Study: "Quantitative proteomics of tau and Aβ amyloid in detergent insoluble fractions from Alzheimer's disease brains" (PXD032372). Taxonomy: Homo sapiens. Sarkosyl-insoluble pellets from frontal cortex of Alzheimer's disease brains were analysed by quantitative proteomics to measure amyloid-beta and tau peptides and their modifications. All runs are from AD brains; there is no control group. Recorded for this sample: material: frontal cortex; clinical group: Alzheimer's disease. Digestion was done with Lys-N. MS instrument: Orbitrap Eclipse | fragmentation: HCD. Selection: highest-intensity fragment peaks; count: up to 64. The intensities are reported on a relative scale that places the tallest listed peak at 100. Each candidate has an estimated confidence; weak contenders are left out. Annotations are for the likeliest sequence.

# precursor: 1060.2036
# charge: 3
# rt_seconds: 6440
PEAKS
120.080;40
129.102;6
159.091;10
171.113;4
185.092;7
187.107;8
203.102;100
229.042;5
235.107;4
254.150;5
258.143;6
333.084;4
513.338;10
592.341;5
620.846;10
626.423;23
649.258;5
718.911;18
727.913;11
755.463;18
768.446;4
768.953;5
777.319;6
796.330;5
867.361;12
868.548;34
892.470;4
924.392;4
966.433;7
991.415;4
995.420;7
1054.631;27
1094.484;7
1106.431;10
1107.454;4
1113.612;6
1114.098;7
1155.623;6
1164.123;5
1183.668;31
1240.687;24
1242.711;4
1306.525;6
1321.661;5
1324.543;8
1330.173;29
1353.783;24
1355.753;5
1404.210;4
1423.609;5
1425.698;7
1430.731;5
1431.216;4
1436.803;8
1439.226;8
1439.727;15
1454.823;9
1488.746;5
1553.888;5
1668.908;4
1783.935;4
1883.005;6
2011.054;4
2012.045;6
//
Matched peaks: y2 = 203.102, b5 = 513.338, b6 = 626.423, b7 = 755.463, b8 = 868.548, b9 = 1054.631, b10 = 1183.668, b10++ = 592.341, b11 = 1240.687, b11++ = 620.846, b12 = 1353.783, b13 = 1454.823, b13++ = 727.913, b14 = 1553.888, b15 = 1668.908, b16 = 1783.935, b16++ = 892.470, b17 = 1883.005, b18 = 2011.054, b20++ = 1113.612, b21++ = 1164.123, b24++ = 1330.173, b26++ = 1439.226, b27++ = 1488.746, y2-H2O = 185.092, y7-H2O = 777.319, b13-H2O = 1436.803, b13-H2O++ = 718.911, b14-H2O++ = 768.446, b21-NH3++ = 1155.623, b24-NH3++ = 1321.661, internal GL = 171.113, internal VS = 187.107, internal AVS = 258.143, internal GC(cam)D = 333.084, imm F = 120.080, imm W = 159.091, b14-H2O++ 13C = 768.953, b26++ 13C = 1439.727, b18 13C = 2012.045
Plausible peptides:
- KGLTLIELWEGLTVDDVQKSTGC(cam)DFAVSP	high, 99%
Chemical formula: C141H224N34O47S; Theoretical neutral mass: 3177.5904 Da; Error: -0.4 ppm; Matched intensity: 80%; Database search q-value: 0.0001; Species: Homo sapiens; Observed mass: 3177.589 Da; Residues whose order the peaks leave open: K1-L5, K19-S20, G22-D24, F25-A26, S28-P29